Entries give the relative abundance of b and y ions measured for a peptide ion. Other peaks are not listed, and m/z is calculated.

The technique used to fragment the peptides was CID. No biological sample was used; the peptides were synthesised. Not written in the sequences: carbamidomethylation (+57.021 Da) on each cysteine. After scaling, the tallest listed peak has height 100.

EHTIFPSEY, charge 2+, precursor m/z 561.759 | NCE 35
182.081: 21% [y1]
241.124: 1% [b4²⁺]
267.109: 1% [b2]
311.124: 6% [y2]
363.184: 6% [b6²⁺]
368.156: 1% [b3]
398.156: 6% [y3]
406.701: 2% [b7²⁺]
471.222: 31% [b8²⁺]
481.241: 12% [b4]
495.209: 100% [y4]
497.237: 1% [y8²⁺]
628.309: 85% [b5]
642.277: 17% [y5]
725.362: 6% [b6]
755.361: 1% [y6]
812.394: 19% [b7]
856.409: 1% [y7]
941.436: 58% [b8]
993.468: 1% [y8]

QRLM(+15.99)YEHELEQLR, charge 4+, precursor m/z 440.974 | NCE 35
143.087: 6% [b2²⁺]
175.119: 16% [y1]
199.629: 5% [b3²⁺]
208.634: 5% [y3²⁺]
273.147: 8% [b4²⁺]
273.156: 8% [y4²⁺]
285.167: 6% [b2]
288.203: 37% [y2]
325.489: 3% [b7³⁺]
329.698: 11% [y5²⁺]
351.849: 4% [y8³⁺]
368.503: 10% [b8³⁺]
394.219: 16% [y6²⁺]
398.251: 9% [b3]
406.197: 16% [b9³⁺]
406.203: 16% [y9³⁺]
416.262: 100% [y3]
419.200: 11% [b6²⁺]
449.212: 8% [b10³⁺]
455.215: 4% [y10³⁺]
462.749: 6% [y7²⁺]
487.729: 20% [b7²⁺]
491.898: 3% [b11³⁺]
492.910: 26% [y11³⁺]
527.270: 12% [y8²⁺]
529.593: 9% [b12³⁺]
544.944: 81% [y12³⁺]
545.286: 81% [b4]
545.304: 81% [y4]
552.251: 10% [b8²⁺]
608.793: 48% [b9²⁺]
608.801: 48% [y9²⁺]
658.388: 22% [y5]
673.314: 20% [b10²⁺]
682.319: 7% [y10²⁺]
708.350: 1% [b5]
737.343: 4% [b11²⁺]
738.861: 7% [y11²⁺]
787.431: 5% [y6]
837.392: 1% [b6]
924.490: 1% [y7]
1103.494: 1% [b8]

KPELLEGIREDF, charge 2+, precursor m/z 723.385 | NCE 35
226.155: 9% [b2]
281.113: 1% [y2]
355.198: 5% [b3]
384.219: 1% [b7²⁺]
410.156: 1% [y3]
433.206: 1% [y7²⁺]
468.282: 8% [b4]
489.748: 1% [y8²⁺]
518.811: 7% [b9²⁺]
546.290: 1% [y9²⁺]
566.257: 16% [y4]
581.366: 13% [b5]
583.332: 10% [b10²⁺]
610.812: 1% [y10²⁺]
640.846: 100% [b11²⁺]
659.338: 35% [y11²⁺]
679.341: 5% [y5]
710.408: 20% [b6]
736.362: 41% [y6]
767.430: 3% [b7]
865.405: 37% [y7]
880.514: 12% [b8]
978.489: 33% [y8]
1036.615: 2% [b9]
1091.573: 32% [y9]
1165.658: 1% [b10]
1220.616: 30% [y10]
1280.684: 1% [b11]
1317.668: 34% [y11]